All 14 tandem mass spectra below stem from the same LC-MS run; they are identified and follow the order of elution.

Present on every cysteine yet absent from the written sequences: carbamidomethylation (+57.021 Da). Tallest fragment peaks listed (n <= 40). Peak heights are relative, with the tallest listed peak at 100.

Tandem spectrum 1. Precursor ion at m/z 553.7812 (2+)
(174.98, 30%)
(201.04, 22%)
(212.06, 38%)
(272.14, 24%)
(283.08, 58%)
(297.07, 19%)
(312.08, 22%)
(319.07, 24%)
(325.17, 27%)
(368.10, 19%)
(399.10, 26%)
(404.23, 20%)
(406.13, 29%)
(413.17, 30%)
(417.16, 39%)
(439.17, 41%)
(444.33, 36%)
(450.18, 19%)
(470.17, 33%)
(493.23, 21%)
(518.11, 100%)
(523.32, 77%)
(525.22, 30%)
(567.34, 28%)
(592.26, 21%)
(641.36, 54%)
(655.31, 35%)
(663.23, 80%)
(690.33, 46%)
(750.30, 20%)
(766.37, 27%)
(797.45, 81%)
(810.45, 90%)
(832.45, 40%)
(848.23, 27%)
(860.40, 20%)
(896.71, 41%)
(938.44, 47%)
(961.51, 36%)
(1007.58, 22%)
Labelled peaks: 297.07 b4, 319.07 y3, 406.13 y4, 444.33 b5, 470.17 y10++, 493.23 y5, 518.11 y11++, 592.26 y6, 663.23 y7, 810.45 y8, 938.44 y10
Possible peptides: {"APGAFAVSSGDK": "99%"}

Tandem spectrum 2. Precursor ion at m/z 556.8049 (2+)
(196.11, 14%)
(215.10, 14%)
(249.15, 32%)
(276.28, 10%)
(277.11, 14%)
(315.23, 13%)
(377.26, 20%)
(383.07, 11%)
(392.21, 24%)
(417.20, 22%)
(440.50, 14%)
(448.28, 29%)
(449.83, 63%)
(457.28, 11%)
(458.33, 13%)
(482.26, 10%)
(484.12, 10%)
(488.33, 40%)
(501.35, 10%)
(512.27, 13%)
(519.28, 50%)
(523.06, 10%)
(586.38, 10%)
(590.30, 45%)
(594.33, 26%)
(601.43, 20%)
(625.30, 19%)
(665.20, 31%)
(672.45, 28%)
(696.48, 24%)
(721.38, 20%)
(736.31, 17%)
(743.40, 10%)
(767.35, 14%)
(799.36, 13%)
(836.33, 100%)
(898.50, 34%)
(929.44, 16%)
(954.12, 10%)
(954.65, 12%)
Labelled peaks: 215.10 b2, 417.20 y4, 449.83 y9++, 488.33 y5, 512.27 b5, 601.43 y6, 625.30 b6, 672.45 y7, 696.48 b7, 767.35 b8, 898.50 y9
Possible peptides: {"VDPEAIAAAQK": "99%"}

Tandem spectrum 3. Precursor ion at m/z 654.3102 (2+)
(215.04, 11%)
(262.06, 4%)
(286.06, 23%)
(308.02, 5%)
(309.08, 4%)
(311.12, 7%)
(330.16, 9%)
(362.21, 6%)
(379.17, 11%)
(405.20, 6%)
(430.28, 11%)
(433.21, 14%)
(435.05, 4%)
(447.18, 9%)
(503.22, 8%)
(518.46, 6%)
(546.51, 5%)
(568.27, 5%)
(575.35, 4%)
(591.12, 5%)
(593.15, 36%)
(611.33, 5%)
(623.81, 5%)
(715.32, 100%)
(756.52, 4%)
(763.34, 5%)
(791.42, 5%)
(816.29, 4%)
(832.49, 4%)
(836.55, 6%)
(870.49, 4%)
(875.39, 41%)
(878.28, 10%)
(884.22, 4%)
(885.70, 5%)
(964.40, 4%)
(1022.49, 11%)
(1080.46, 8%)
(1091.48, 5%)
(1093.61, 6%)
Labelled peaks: 215.04 b2, 262.06 y2, 286.06 b3, 405.20 a4, 430.28 y4, 433.21 b4, 593.15 b5, 715.32 y7, 763.34 a7, 791.42 b7, 875.39 y8, 878.28 b8, 1022.49 y9, 1093.61 y10
Possible peptides: {"DVAFCPTSPASR": "99%"}

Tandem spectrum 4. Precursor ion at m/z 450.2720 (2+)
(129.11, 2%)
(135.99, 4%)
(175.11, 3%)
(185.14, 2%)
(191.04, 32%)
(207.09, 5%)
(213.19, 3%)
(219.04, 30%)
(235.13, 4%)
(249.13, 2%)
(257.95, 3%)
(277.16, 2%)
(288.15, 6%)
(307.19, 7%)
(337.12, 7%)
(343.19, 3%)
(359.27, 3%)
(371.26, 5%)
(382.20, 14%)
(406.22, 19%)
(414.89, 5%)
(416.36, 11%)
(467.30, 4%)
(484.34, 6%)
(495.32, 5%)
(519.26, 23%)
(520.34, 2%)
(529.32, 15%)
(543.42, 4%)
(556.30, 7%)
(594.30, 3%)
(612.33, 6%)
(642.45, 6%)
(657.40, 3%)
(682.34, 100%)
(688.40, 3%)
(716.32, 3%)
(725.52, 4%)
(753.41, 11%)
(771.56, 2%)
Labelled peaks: 129.11 b2, 175.11 y1, 288.15 y2, 343.19 a4, 371.26 b4, 416.36 y3, 484.34 b5, 529.32 y4, 594.30 b6-H2O, 612.33 b6, 642.45 y5, 725.52 b7, 753.41 y6-H2O, 771.56 y6
Possible peptides: {"GAEIIQLR": "99%"}

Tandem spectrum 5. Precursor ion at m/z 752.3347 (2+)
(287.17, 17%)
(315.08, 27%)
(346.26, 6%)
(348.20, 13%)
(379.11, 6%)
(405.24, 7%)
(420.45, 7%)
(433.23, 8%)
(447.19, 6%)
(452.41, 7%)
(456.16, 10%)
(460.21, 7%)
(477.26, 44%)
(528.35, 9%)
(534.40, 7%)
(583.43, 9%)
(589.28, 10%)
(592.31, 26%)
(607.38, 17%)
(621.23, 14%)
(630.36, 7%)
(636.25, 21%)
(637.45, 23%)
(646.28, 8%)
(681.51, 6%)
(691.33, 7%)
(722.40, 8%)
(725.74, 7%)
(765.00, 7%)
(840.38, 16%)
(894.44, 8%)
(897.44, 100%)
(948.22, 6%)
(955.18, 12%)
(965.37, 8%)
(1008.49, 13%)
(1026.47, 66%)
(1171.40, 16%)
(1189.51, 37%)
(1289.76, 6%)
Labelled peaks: 287.17 a4, 315.08 b4, 477.26 y4, 589.28 b6-H2O, 592.31 y5, 607.38 b6, 646.28 b7-H2O, 722.40 y6-NH3, 840.38 y7, 894.44 b9-H2O, 897.44 y8, 1008.49 y9-H2O, 1026.47 y9, 1189.51 y10
Possible peptides: {"SGAVYEGTFDGNMR": "99%"}

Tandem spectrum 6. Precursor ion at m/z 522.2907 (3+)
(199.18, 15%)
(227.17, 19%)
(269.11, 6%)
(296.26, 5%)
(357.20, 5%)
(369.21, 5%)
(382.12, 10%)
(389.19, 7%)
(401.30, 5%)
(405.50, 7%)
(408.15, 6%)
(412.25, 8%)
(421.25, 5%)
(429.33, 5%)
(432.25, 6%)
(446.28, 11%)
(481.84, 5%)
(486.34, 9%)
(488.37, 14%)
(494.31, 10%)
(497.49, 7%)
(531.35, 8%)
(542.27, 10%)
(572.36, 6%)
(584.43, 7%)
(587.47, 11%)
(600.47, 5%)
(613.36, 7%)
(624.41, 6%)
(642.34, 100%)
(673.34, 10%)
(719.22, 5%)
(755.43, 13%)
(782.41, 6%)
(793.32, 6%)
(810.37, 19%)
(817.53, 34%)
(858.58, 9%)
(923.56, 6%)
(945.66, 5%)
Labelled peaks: 369.21 y7-H2O++, 446.28 y4, 542.27 b6, 624.41 y6-H2O, 642.34 y6, 673.34 b7, 755.43 y7, 793.32 b8-NH3, 810.37 b8, 923.56 b9
Possible peptides: {"KGGLGEMHIPVLADK": "90%"}

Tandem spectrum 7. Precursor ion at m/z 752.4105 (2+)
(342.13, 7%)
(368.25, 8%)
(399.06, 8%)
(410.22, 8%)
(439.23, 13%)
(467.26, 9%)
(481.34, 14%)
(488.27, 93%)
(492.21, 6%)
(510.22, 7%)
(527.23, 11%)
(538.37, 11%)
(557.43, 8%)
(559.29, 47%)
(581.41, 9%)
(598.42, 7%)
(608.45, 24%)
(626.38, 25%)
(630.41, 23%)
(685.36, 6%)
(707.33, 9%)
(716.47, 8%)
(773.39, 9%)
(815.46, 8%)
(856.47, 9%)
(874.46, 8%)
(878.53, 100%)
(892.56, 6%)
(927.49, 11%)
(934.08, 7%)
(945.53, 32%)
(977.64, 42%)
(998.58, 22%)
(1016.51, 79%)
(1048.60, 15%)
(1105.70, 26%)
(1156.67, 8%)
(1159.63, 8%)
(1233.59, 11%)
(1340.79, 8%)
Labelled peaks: 439.23 b5-NH3, 488.27 y4, 510.22 b6-NH3, 527.23 b6, 559.29 y5, 598.42 a7, 608.45 y12-H2O++ or b7-H2O, 626.38 b7, 630.41 y6, 773.39 b8, 856.47 b9-H2O, 874.46 b9, 878.53 y8, 927.49 b10-H2O, 945.53 b10, 977.64 y9, 998.58 b11-H2O, 1016.51 b11, 1048.60 y10, 1105.70 y11, 1233.59 y12, 1340.79 b14-NH3
Possible peptides: {"AAQQGAVFTAAPMLK": "99%"}

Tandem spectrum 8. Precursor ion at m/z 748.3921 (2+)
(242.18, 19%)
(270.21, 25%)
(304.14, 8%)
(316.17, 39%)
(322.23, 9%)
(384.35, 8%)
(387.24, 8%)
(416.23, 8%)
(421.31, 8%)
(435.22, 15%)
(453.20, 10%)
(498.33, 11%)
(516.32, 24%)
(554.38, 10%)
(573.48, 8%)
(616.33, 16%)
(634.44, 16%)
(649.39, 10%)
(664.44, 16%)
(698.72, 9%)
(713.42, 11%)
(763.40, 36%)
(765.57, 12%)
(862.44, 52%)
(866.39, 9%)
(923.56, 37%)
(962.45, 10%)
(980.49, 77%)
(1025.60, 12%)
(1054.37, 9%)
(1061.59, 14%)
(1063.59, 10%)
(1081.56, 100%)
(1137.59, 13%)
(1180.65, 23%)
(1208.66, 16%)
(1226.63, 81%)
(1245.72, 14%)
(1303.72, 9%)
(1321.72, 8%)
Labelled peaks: 304.14 y2-H2O, 316.17 b3, 322.23 y2, 387.24 a4, 421.31 y3, 498.33 b5-H2O, 516.32 b5, 573.48 b6, 664.44 y5, 713.42 b8-H2O, 765.57 y6, 866.39 y7, 923.56 y8, 962.45 y9-H2O, 980.49 y9, 1063.59 y10-H2O, 1081.56 y10, 1180.65 y11, 1303.72 b13-H2O, 1321.72 b13
Possible peptides: {"MALVTGGTTNEVFR": "99%"}

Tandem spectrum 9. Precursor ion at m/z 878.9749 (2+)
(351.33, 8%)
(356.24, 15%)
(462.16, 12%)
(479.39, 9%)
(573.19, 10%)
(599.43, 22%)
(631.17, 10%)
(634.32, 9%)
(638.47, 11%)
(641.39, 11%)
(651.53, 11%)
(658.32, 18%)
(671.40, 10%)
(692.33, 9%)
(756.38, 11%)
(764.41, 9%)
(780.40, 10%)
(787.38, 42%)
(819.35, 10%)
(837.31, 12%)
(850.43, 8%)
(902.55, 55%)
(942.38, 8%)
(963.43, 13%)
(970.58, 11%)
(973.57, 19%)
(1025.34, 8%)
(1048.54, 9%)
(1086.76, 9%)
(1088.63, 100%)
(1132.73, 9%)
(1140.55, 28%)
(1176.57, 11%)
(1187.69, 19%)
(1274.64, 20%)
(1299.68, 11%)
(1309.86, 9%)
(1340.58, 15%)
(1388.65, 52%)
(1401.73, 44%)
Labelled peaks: 351.33 b4-H2O, 356.24 y3-NH3, 599.43 y5, 641.39 a7, 651.53 b7-H2O, 787.38 y7, 902.55 y8, 970.58 b10, 973.57 y9, 1088.63 y10, 1140.55 b12-H2O, 1187.69 y11, 1274.64 y12, 1388.65 y13
Possible peptides: {"LVGVNSVDADSTPELLK": "99%"}

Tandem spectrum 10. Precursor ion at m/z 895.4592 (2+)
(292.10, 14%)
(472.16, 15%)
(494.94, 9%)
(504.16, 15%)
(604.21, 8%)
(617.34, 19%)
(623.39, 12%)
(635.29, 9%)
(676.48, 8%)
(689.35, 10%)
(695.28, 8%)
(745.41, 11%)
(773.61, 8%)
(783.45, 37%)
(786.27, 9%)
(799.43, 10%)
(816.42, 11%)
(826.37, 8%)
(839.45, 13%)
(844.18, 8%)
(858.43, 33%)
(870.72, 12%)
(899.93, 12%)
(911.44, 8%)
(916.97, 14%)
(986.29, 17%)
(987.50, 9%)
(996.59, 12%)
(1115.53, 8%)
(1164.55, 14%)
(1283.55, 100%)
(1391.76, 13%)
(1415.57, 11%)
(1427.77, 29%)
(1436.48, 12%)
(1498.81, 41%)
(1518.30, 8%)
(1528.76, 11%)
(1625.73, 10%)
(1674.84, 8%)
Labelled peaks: 292.10 b2, 504.16 y4, 604.21 b6, 617.34 y5, 745.41 y6, 786.27 b8-H2O, 858.43 y7, 986.29 y8, 1115.53 y9, 1283.55 y11, 1415.57 b13, 1427.77 y13, 1498.81 y14, 1528.76 b14, 1625.73 b15-H2O
Possible peptides: {"YQAGSPAEQLQLELDK": "99%"}

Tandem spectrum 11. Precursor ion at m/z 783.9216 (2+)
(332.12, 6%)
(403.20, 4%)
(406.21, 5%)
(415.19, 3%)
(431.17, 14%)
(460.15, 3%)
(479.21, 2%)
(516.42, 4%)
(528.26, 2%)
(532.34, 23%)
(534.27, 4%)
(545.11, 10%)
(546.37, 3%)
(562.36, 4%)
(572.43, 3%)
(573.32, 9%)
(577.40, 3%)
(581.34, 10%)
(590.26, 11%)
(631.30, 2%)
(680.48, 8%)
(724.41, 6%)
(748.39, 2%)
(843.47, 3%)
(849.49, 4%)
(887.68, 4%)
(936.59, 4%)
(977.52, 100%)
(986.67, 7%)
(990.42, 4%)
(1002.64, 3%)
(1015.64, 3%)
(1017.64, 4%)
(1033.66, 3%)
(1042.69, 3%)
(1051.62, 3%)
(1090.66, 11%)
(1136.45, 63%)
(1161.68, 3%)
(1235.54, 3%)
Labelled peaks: 406.21 b4, 460.15 b5-NH3, 562.36 a6, 573.32 b6-NH3, 581.34 y5, 590.26 b6, 680.48 y6, 887.68 b9, 977.52 y9, 986.67 b10, 1015.64 a11, 1090.66 y10, 1161.68 y11
Possible peptides: {"YGGQALPLSVGFTTR": "90%"}

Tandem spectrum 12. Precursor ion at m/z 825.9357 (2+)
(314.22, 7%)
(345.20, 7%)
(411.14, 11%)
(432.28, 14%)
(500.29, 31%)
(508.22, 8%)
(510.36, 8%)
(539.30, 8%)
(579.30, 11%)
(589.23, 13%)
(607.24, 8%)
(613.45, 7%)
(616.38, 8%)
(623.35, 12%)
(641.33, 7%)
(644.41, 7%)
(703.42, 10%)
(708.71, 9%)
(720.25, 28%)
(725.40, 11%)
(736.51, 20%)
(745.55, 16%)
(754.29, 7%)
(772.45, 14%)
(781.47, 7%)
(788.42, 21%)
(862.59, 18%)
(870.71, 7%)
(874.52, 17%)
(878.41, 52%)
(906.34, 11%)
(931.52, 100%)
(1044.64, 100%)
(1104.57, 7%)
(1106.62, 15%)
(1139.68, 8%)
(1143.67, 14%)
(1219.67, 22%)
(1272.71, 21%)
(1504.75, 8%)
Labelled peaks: 345.20 y3, 432.28 y4, 508.22 b4, 579.30 a5, 589.23 b5-H2O, 607.24 b5, 616.38 y6, 703.42 b6-NH3, 720.25 b6, 745.55 y7, 874.52 y8, 878.41 a8, 906.34 b8, 931.52 y9, 1044.64 y10, 1106.62 b10, 1143.67 y11, 1219.67 b11, 1272.71 y12, 1504.75 b14
Possible peptides: {"YSQEVIGEEALSVVK": "99%"}

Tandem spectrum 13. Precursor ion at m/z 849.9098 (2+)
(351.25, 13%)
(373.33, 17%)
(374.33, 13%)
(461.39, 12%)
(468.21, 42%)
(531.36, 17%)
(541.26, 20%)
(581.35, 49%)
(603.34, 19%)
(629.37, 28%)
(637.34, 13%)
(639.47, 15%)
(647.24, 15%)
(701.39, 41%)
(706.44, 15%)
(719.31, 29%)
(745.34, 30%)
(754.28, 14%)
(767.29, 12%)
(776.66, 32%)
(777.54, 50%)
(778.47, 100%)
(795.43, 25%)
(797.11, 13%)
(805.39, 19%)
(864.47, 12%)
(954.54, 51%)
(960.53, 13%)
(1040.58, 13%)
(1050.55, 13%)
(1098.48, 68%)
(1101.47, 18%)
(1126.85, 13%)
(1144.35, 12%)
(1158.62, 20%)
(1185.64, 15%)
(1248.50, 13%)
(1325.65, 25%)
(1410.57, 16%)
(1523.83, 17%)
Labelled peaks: 541.26 b6, 639.47 y5, 745.34 b8, 754.28 y6, 805.39 y15-H2O++, 954.54 y8, 1101.47 y9, 1158.62 y10, 1248.50 b13
Possible peptides: {"ADPADAGFLSDSTYLR": "90%"}

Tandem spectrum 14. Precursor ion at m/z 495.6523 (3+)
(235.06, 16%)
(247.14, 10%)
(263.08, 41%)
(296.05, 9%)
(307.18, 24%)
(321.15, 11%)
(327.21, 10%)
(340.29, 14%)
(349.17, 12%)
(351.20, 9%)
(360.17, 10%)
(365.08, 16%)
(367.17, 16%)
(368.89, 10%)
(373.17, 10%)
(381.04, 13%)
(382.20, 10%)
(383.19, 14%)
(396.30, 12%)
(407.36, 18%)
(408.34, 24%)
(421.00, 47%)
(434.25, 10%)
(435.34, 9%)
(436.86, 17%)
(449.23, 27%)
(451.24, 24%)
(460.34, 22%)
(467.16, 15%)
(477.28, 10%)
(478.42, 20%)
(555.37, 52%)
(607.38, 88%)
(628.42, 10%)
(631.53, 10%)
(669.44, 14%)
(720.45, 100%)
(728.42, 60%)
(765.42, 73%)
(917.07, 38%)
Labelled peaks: 383.19 y6++, 408.34 y3, 555.37 y4, 607.38 b6, 720.45 b7, 765.42 y6
Possible peptides: {"IPIVLALPIFFNK": "90%"}

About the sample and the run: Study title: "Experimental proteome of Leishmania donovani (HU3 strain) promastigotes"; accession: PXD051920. Derived from Leishmania donovani. Deep proteome profiling of Leishmania donovani HU3 promastigotes used for proteogenomic re-annotation of the genome, including new protein-coding genes, N-terminal extensions and post-translational modifications. A single cultured sample was digested by different procedures (S-Trap or in-gel, trypsin or chymotrypsin) and analysed by LC-MS/MS; there are no experimental groups. Protein digestion was performed with trypsin. MS used: LTQ Orbitrap Velos. Low-resolution MS/MS; allow 0.5 m/z on fragment masses.